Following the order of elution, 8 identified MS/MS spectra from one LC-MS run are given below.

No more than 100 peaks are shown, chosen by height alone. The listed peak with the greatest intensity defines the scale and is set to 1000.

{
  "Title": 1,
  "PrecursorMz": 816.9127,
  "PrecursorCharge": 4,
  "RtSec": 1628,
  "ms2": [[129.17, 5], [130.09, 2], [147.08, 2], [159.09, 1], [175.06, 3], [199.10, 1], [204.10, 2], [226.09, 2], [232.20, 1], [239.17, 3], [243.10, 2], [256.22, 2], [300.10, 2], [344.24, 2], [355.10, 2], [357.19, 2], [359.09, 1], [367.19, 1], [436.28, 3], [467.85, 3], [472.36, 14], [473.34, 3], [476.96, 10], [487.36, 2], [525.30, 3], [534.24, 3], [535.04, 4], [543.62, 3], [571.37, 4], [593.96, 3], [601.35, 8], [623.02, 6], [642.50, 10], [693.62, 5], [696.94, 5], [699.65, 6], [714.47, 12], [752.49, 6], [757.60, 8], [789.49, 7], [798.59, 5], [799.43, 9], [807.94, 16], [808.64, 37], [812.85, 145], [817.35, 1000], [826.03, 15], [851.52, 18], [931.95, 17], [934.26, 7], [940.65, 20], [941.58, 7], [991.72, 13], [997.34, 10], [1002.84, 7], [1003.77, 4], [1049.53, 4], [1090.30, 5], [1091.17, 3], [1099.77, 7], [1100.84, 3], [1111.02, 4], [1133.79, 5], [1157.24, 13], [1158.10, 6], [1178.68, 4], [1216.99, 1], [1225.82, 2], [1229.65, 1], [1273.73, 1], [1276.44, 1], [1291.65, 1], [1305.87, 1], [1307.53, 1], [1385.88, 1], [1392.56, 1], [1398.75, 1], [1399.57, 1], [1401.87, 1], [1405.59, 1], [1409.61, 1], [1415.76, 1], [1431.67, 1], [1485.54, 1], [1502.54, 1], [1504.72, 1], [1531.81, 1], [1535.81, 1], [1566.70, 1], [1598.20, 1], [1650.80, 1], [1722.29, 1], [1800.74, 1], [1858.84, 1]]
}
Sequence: VRTTLKGDQSWITKHDDSEDHTIEPLSR
Confidence: very high, 99%
Precursor mass error: +1.4 ppm | Intensity explained: 24% | Bond coverage: 16 of 27 | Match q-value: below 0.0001 | From protein: Zinc finger protein 185 (Zfp185, G5E8W8) | Residues whose order the peaks leave open: V1-L5, G7-D8, T13-K14, S18-E19, H21-T22, P25-R28
Fragment matches:
239.17 → b2-NH3
436.28 → b8^2
472.36 → y4
473.34 → y4 13C
476.96 → y8^2
534.24 → y9^2
571.37 → b5
601.35 → y5
642.50 → y11^2
693.62 → b12^2
699.65 → b6
714.47 → y6
757.60 → y13^2
807.94 → b14^2
812.85 → parent-H2O^4
826.03 → y14^2
851.52 → b22^3
934.26 → b16^2
940.65 → y16^2
991.72 → b17^2
997.34 → y17^2
1049.53 → y9-H2O
1090.30 → y18^2
1099.77 → b19^2
1133.79 → y19^2
1157.24 → b20^2
1178.68 → y10-H2O

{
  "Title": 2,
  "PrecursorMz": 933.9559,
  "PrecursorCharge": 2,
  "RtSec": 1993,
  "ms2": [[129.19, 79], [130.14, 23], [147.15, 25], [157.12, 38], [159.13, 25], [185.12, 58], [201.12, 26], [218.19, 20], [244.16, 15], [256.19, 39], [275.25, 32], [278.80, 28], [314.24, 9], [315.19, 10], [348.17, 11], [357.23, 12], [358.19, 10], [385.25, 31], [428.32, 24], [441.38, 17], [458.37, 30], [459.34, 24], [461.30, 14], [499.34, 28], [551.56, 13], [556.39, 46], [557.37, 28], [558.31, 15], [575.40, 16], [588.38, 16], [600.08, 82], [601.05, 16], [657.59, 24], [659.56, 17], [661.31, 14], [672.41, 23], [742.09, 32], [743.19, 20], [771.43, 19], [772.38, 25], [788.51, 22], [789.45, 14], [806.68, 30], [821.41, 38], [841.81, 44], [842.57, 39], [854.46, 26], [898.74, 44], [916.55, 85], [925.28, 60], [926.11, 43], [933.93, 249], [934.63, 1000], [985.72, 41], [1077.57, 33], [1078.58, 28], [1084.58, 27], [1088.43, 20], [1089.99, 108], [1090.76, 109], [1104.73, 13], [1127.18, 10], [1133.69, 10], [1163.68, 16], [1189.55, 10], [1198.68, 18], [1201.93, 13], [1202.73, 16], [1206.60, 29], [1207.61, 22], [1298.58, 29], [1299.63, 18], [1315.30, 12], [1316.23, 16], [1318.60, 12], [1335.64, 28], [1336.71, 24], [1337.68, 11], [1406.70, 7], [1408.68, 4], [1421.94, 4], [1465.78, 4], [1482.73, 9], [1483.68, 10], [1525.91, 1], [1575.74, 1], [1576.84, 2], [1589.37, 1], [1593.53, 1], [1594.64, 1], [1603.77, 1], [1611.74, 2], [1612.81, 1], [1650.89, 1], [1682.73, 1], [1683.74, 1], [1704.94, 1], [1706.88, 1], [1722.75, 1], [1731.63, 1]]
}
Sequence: ALAEFEEKMNENWKK
Confidence: very high, 99%
Precursor mass error: -0.5 ppm | Intensity explained: 24% | Bond coverage: 12 of 14 | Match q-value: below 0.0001 | From protein: Protein FAM133B (Fam133b, Q9CVI2) | Residues whose order the peaks leave open: K8-N10
Fragment matches:
129.19 → y1-H2O
147.15 → y1
157.12 → a2
159.13 → Imm-W
185.12 → b2
256.19 → b3
275.25 → y2
357.23 → a4
385.25 → b4
461.30 → y3
575.40 → y4
661.31 → b6
742.09 → y11^2
772.38 → b7-H2O
806.68 → y12^2
841.81 → y13^2
898.74 → y14^2
925.28 → parent-H2O^2
1077.57 → y8
1078.58 → y8 13C
1163.68 → b10
1189.55 → y9-NH3
1206.60 → y9
1207.61 → y9 13C
1318.60 → y10-NH3
1335.64 → y10
1336.71 → y10 13C
1406.70 → b12
1465.78 → y11-NH3
1482.73 → y11
1575.74 → b13-NH3
1611.74 → y12
1612.81 → y12 13C

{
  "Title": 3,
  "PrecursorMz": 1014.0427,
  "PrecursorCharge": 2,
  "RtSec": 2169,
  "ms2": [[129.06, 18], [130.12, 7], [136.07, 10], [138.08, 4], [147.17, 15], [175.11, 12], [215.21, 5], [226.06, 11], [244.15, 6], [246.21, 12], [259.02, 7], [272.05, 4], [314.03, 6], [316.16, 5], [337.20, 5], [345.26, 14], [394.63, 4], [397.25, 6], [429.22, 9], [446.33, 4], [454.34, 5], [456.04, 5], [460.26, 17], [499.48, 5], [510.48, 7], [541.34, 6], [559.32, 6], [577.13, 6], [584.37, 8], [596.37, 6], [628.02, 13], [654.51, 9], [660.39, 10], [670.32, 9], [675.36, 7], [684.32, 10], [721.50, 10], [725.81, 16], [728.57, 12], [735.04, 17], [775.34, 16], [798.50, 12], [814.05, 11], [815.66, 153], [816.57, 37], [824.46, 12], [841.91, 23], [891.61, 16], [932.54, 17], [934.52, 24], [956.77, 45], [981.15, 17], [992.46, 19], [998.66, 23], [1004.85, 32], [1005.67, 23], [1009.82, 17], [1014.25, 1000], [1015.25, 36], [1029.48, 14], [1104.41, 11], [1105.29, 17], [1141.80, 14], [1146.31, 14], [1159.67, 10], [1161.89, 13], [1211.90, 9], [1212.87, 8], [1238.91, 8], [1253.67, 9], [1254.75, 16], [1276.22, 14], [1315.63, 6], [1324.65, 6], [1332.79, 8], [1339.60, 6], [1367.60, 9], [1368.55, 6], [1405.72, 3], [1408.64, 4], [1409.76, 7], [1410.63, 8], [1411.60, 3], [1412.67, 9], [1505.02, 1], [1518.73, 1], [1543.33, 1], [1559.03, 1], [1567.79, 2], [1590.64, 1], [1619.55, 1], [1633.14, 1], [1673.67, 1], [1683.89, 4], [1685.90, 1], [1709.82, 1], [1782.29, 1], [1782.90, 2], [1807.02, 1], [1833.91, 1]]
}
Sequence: GLQERPSSSSPQLTVDVVK
Confidence: very high, 99%
Precursor mass error: +0.7 ppm | Intensity explained: 13% | Bond coverage: 9 of 18 | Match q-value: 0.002 | Residues whose order the peaks leave open: G1-R5, P6-S10, P11-Q12
Fragment matches:
129.06 → y1-H2O
147.17 → y1
246.21 → y2
345.26 → y3
460.26 → y4
541.34 → y5-H2O
559.32 → y5
584.37 → b5
628.02 → b12^2
660.39 → y6
735.04 → b14^2
841.91 → b16^2
891.61 → b17^2
998.66 → y9
1004.85 → parent-H2O^2
1029.48 → b10
1254.75 → b12
1367.60 → b13
1368.55 → b13 13C
1567.79 → b15

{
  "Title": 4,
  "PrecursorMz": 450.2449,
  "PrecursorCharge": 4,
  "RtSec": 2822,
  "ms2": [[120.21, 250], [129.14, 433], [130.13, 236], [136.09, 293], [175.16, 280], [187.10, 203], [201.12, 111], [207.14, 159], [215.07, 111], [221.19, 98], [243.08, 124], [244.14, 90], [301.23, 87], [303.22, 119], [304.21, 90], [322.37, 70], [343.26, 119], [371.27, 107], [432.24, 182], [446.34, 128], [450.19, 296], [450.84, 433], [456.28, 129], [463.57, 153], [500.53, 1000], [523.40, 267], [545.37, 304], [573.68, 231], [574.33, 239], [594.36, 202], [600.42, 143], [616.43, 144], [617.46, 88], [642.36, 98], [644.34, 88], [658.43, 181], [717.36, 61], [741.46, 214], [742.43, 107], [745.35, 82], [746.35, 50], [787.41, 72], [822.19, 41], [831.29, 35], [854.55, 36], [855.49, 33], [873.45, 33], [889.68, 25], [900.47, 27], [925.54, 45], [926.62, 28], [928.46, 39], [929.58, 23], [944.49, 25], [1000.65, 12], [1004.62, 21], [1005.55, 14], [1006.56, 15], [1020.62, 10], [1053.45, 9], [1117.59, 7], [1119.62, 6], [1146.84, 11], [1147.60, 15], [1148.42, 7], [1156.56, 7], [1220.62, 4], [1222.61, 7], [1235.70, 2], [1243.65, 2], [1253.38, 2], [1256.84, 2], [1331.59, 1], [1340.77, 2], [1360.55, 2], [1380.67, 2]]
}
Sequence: (ac)-SGRLWCKAIFAGYKR
Confidence: very high, 99%
Precursor mass error: -0.2 ppm | Intensity explained: 34% | Bond coverage: 12 of 14 | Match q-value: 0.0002 | From protein: Large ribosomal subunit protein eL33 (Rpl35a, O55142) | Residues whose order the peaks leave open: S1-G2, G12-Y13
Fragment matches:
120.21 → Imm-F
136.09 → Imm-Y
175.16 → y1
187.10 → b2
303.22 → y2
343.26 → b3
371.27 → y6^2
456.28 → b4
463.57 → y8^2
523.40 → y4
594.36 → y5
642.36 → b5
717.36 → a6
741.46 → y6
742.43 → y6 13C
745.35 → b6
746.35 → b6 13C
854.55 → y7
873.45 → b7
925.54 → y8
926.62 → y8 13C
944.49 → b8

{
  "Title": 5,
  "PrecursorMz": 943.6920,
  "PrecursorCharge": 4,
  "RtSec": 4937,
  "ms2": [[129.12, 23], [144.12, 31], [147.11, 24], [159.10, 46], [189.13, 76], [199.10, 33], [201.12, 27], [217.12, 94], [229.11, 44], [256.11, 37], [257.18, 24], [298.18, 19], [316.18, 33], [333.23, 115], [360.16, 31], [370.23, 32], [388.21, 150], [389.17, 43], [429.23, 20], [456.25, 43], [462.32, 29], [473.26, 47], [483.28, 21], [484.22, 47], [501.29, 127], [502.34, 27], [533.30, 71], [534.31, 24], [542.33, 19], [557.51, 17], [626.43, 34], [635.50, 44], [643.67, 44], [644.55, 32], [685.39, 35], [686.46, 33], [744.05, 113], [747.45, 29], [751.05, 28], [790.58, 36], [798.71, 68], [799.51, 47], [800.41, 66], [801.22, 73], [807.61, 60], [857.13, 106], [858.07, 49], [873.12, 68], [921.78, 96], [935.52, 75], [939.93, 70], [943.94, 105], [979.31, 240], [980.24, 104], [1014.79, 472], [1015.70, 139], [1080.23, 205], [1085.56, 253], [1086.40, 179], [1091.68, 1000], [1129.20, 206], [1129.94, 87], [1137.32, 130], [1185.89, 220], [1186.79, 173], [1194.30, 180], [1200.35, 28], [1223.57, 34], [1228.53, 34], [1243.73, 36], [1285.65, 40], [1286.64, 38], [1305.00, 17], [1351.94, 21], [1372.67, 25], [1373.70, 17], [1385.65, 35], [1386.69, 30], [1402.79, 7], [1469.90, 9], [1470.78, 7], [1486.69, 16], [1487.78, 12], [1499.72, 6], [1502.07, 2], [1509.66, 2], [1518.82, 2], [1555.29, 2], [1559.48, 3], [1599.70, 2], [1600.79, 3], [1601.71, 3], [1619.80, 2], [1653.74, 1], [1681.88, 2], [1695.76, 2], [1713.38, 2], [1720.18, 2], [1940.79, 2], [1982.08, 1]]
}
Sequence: DTGNIGQERVDTVNNMADELINSGHSDAATIAEWK
Confidence: very high, 99%
Precursor mass error: -1.4 ppm | Intensity explained: 71% | Bond coverage: 21 of 34 | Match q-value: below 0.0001 | From protein: Spectrin beta chain, non-erythrocytic 1 (Sptbn1, Q62261) | Residues whose order the peaks leave open: D1-T2, G3-N4, G6-V10, D11-T12, E19-I21, S26-A29, T30-I31
Fragment matches:
129.12 → y1-H2O
147.11 → y1
159.10 → Imm-W
189.13 → a2
199.10 → b2-H2O
217.12 → b2
256.11 → b3-H2O
316.18 → y2-NH3
333.23 → y2
360.16 → a4
370.23 → b4-H2O
388.21 → b4
389.17 → b4 13C
462.32 → y3
473.26 → a5
483.28 → b5-H2O
484.22 → b5-NH3
501.29 → b5
502.34 → b5 13C
533.30 → y4
534.31 → y4 13C
744.05 → y14^2
747.45 → y6
807.61 → b15^2
857.13 → y16^2 or y24-H2O^3
873.12 → b16^2
921.78 → y17^2
979.31 → y18^2
1014.79 → y19^2
1080.23 → y20^2
1085.56 → y30-H2O^3 or y30-NH3^3
1091.68 → y10
1129.20 → y31^3
1137.32 → y21^2
1185.89 → y33^3 or y22-NH3^2
1194.30 → y22^2
1228.53 → y11
1243.73 → y23^2
1285.65 → y12
1351.94 → y25^2
1372.67 → y13
1373.70 → y13 13C
1385.65 → b13
1386.69 → b13 13C
1499.72 → b14

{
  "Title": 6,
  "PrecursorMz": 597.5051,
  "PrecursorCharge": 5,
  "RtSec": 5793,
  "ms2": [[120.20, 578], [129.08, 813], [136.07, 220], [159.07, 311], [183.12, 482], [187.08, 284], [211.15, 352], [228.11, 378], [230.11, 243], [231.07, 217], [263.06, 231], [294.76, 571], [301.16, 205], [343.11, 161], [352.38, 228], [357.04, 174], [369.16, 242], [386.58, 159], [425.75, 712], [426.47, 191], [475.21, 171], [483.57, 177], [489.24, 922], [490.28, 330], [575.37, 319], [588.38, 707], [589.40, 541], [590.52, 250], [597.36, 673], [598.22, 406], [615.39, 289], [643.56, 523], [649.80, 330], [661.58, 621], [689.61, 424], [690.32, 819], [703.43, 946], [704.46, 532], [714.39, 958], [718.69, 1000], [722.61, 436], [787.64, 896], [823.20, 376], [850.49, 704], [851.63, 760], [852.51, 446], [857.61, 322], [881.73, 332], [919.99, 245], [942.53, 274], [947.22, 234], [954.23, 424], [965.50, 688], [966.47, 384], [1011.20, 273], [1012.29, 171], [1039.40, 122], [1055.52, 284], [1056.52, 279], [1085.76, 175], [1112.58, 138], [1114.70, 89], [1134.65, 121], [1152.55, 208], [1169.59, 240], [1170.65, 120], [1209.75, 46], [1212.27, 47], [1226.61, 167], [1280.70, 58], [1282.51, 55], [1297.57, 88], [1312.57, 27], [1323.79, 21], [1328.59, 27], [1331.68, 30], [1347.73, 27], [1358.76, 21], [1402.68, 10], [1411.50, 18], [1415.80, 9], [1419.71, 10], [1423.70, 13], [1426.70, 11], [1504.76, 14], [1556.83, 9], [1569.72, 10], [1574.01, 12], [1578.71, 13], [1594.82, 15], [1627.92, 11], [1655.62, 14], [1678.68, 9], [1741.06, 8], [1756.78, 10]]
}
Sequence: LNDALDRLEELKEFANFDFDVWRK
Confidence: very high, 99%
Precursor mass error: +0.5 ppm | Intensity explained: 46% | Bond coverage: 14 of 23 | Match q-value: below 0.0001 | From protein: Microtubule-actin cross-linking factor 1, isoforms 6/7 (Macf1, Q69ZZ9) | Residues whose order the peaks leave open: L1-N2, L5-E10, E13-F14, W22-K24
Fragment matches:
120.20 → Imm-F
129.08 → y1-H2O
159.07 → Imm-W
211.15 → b2-NH3
228.11 → b2
294.76 → y4^2
343.11 → b3
352.38 → y5^2
425.75 → y6^2
483.57 → y7^2
489.24 → y3
490.28 → y3 13C
588.38 → y4
703.43 → y5
704.46 → y5 13C
787.64 → y12^2
850.49 → y6
851.63 → y13^2
857.61 → y20^3
965.50 → y7
966.47 → y7 13C
1112.58 → y8
1152.55 → b10-NH3
1169.59 → b10
1170.65 → b10 13C
1226.61 → y9
1280.70 → y10-NH3
1282.51 → b11
1297.57 → y10

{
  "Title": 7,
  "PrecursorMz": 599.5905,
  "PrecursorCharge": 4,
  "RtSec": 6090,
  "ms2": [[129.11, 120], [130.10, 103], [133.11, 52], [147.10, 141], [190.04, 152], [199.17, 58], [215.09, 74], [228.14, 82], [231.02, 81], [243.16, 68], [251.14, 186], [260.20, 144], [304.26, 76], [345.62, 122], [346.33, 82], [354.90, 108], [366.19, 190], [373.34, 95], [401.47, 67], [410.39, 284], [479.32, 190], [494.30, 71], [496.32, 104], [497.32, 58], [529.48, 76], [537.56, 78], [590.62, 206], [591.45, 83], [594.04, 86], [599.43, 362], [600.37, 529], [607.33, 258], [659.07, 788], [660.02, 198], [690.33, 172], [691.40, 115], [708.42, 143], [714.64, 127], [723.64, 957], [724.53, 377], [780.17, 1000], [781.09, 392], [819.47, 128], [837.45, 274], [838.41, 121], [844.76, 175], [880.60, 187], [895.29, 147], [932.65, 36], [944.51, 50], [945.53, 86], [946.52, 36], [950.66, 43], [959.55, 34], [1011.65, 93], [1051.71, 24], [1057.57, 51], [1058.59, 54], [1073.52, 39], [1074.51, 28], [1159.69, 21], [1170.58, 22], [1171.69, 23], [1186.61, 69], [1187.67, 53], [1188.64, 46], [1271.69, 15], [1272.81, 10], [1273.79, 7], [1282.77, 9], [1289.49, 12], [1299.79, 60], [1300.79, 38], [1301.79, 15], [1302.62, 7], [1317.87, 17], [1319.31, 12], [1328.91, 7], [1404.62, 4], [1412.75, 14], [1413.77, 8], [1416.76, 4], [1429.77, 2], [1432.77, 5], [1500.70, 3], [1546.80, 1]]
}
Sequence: IHDLQTELEGYRNIIVQLLK
Confidence: very high, 99%
Precursor mass error: +2.4 ppm | Intensity explained: 55% | Bond coverage: 11 of 19 | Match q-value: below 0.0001 | From protein: CDK5 regulatory subunit-associated protein 2 (Cdk5rap2, Q8K389) | Residues whose order the peaks leave open: I1-H2, G10-Q17
Fragment matches:
129.11 → y1-H2O
147.10 → y1
243.16 → y2-NH3
251.14 → b2
260.20 → y2
304.26 → b5^2
354.90 → b6^2
366.19 → b3
373.34 → y3
410.39 → b7-H2O^2
479.32 → b4
607.33 → b5
659.07 → y11^2
690.33 → b6-H2O
708.42 → b6
714.64 → y12-H2O^2
723.64 → y12^2
780.17 → y13^2
819.47 → b7-H2O
837.45 → b7
838.41 → b7 13C
844.76 → y14^2
895.29 → y15^2

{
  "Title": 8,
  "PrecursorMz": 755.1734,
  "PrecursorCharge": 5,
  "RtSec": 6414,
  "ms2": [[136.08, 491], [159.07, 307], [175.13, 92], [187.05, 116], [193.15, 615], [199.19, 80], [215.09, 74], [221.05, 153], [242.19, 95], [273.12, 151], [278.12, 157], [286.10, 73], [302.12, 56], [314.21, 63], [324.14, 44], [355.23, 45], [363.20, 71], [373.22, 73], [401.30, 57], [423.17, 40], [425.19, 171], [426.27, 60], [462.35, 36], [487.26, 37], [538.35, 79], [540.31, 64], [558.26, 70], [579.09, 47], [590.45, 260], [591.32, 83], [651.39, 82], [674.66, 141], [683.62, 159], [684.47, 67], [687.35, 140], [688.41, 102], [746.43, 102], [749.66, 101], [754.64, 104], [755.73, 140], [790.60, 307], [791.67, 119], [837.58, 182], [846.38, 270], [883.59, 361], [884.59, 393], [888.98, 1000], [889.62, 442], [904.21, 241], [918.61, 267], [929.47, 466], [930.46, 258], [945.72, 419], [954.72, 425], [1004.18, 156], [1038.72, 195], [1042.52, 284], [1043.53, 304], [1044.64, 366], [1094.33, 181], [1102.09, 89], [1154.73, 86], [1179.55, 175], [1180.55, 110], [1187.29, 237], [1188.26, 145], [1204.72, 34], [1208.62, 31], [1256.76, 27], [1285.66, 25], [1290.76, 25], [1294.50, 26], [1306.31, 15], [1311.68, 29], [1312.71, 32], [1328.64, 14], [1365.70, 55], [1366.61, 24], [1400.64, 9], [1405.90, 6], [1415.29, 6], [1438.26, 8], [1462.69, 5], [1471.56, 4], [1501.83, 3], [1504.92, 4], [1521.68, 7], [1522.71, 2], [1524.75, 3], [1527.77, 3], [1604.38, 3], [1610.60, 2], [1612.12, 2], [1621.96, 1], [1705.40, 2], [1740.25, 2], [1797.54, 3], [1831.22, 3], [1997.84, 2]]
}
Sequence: GYGLVEGDDRRQFEIATVSVDVWHILEFDYSR
Confidence: very high, 99%
Precursor mass error: -0.6 ppm | Intensity explained: 49% | Bond coverage: 14 of 31 | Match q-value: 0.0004 | From protein: Supervillin (Svil, Q8K4L3) | Residues whose order the peaks leave open: G1-Y2, L4-T17, S19-V20, L26-E27, Y30-S31
Fragment matches:
136.08 → Imm-Y
159.07 → Imm-W
175.13 → y1
193.15 → a2
221.05 → b2
278.12 → b3
363.20 → a4
373.22 → b4-H2O
425.19 → y3
426.27 → y3 13C
462.35 → a5
540.31 → y4
590.45 → y9^2
683.62 → y10^2
687.35 → y5
790.60 → y12^2
883.59 → y14^2
904.21 → b16^2 or y22^3
929.47 → y7
930.46 → y7 13C
945.72 → b17-H2O^2
954.72 → b17^2
1004.18 → b18^2
1038.72 → b19-H2O^2
1042.52 → y8
1154.73 → b21^2
1179.55 → y9
1180.55 → y9 13C

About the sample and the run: Material from Mus musculus was analysed. Sample details: strain: TX1072 female embryonic stem cell line or derived clone; material: embryonic stem cell nuclear extract; extract: anti-FLAG immunoprecipitation, on-bead digest. Proteolysis: trypsin. Fragmentation was carried out by HCD, with Orbitrap Fusion as the instrument. Low-resolution MS/MS; allow 0.5 m/z on fragment masses.